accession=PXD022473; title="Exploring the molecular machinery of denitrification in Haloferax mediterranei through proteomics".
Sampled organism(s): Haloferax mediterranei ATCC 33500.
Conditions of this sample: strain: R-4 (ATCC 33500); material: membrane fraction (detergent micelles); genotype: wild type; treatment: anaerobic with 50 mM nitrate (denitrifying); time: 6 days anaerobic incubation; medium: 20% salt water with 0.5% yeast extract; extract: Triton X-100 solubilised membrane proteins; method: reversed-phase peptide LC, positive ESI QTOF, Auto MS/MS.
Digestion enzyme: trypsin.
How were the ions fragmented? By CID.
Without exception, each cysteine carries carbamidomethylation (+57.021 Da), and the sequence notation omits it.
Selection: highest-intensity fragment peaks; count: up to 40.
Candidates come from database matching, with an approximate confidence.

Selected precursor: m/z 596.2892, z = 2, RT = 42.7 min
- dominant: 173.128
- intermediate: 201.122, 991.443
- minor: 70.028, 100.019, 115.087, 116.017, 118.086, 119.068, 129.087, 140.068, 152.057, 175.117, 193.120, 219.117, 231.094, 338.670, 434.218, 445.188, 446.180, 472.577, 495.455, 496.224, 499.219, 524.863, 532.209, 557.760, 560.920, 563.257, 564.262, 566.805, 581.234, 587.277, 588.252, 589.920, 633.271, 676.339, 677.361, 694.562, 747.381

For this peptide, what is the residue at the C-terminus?
Arginine, i.e. R.

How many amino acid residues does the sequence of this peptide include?
It has 10 residues.

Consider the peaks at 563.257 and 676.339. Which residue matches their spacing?
They sit 113.082 apart, and that matches leucine or isoleucine (L/I) (residue mass 113.084).

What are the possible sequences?
TVEDALEMQR, firm

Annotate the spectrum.
175.12 [y1 +R]; 434.22 [y3 +MQ]; 563.26 [y4 +E]; 676.34 [y5 +L]; 338.67 [y5²⁺]; 747.38 [y6 +A]; 991.44 [y8 +ED]; 496.22 [y8²⁺]; 201.12 [b2 +TV]; 445.19 [b4 +ED]; 173.13 [a2]; 587.28 [precursor-H2O²⁺]

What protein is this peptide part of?
Poly(3-hydroxyalkanoate) polymerase subunit PhaE (phaE, I3R9Z3), residues 120 to 129.

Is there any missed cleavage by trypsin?
Zero missed sites.

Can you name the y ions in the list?
y1, y3, y4, y5, y6 and y8.